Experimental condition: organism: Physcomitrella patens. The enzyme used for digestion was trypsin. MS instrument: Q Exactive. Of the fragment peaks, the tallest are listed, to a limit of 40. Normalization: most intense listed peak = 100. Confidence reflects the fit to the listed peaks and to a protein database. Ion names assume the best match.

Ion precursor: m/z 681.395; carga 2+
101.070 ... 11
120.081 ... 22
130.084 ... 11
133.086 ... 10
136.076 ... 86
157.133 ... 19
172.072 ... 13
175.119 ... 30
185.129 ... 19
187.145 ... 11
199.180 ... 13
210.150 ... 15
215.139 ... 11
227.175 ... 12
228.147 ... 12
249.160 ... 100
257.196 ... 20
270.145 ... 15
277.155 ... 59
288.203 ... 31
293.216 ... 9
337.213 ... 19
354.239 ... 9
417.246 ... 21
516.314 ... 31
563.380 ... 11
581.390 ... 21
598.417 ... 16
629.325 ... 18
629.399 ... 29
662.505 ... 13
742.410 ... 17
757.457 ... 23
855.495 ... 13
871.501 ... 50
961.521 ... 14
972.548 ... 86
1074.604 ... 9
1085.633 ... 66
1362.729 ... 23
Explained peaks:
m/z 175.119: y(1) +R
m/z 288.203: y(2) +L
m/z 417.246: y(3) +E
m/z 516.314: y(4) +V
m/z 629.399: y(5) +I
m/z 757.457: y(6) +Q
m/z 871.501: y(7) +N
m/z 972.548: y(8) +T
m/z 1085.633: y(9) +L
m/z 277.155: b(2) +YL
m/z 249.160: a(2)
m/z 187.145: internal-LT-CO
m/z 199.180: internal-LL-CO
m/z 215.139: internal-LT
m/z 227.175: internal-LL
m/z 101.070: Q immonium
m/z 136.076: Y immonium
Top hit: YLLTNQIVELR [confident]
Modifications: none
Bonds covered: 9 of 10
Protein match: Uncharacterized protein (LOC112281123, A0A2K1KNU6)
Neutral mass: 1360.775 Da